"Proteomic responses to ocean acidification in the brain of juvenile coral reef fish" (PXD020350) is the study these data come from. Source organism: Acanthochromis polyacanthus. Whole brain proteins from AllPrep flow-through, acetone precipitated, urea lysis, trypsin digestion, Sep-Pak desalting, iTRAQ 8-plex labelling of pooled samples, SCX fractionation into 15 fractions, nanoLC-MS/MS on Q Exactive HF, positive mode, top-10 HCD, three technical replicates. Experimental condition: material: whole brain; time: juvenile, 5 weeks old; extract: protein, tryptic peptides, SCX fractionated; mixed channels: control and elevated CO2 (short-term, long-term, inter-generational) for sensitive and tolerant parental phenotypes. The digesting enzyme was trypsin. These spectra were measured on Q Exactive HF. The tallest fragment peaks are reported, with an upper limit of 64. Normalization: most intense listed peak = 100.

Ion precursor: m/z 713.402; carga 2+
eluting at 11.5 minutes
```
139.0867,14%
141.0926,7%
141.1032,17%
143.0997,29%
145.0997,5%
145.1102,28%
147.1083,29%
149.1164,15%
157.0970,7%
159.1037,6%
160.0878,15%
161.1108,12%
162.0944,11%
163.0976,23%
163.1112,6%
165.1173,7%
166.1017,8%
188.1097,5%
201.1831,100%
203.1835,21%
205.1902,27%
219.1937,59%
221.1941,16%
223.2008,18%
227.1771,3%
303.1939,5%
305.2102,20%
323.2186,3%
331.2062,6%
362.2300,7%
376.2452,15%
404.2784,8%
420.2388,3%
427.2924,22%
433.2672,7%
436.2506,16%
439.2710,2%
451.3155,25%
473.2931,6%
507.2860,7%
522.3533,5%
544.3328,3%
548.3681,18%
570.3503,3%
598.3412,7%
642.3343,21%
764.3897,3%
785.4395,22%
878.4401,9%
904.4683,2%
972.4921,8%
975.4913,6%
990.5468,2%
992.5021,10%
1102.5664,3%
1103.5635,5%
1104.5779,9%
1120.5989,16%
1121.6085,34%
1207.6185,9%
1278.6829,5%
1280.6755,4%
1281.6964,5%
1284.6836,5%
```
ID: (+304.21)-MAQENPK(+304.21), good
Chemical formula: C47[13C]14H104N16[15N]2O18S
Theoretical neutral mass: 1424.7907 Da
Bond coverage: 5 of 6
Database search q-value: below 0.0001
Neutral mass: 1424.789 Da
Order not fixed by the main ion series: Q3-E4
Fragment matches: 305.2102 = intact tag | 436.2506 = b1 | 451.3155 = y1 | 507.2860 = b2 | 548.3681 = y2 | 764.3897 = b4 | 878.4401 = b5 | 975.4913 = b6 | 990.5468 = y6